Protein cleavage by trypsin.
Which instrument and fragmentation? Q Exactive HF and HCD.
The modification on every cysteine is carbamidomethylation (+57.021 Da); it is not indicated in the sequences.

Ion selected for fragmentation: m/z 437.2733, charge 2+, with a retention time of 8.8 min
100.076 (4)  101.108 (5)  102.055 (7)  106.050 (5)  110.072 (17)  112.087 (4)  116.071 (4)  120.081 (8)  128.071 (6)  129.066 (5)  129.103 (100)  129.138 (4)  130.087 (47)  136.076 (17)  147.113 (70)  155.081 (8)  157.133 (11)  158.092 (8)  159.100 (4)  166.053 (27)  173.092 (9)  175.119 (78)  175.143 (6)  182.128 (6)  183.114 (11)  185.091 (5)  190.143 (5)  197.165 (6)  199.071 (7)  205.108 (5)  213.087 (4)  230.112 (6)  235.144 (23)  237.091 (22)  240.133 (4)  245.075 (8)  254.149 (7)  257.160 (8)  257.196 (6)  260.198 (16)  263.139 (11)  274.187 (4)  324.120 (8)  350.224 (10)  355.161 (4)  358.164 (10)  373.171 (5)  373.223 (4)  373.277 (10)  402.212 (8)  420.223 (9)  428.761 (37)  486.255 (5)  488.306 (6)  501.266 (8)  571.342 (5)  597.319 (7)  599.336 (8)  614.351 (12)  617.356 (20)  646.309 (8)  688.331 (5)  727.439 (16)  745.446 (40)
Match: KKEDLLK
Conf.: secure
Modified residues: none
Elemental formula: C39H72N10O12
Mass error: -1.2 ppm
Cleavages seen: 6 of 6
Peak labels: 101.11 = a1, 102.06 = immonium E, 129.10 = y1-H2O, 130.09 = y1-NH3, 147.11 = y1, 257.20 = b2, 260.20 = y2, 355.16 = internal KED-H2O, 373.17 = internal KED, 373.22 = y6^2, 373.28 = y3, 428.76 = p-NH3^2, 486.26 = internal KEDL, 488.31 = y4, 501.27 = b4, 597.32 = b5-NH3, 599.34 = y5-H2O, 614.35 = b5, 617.36 = y5, 727.44 = b6, 745.45 = y6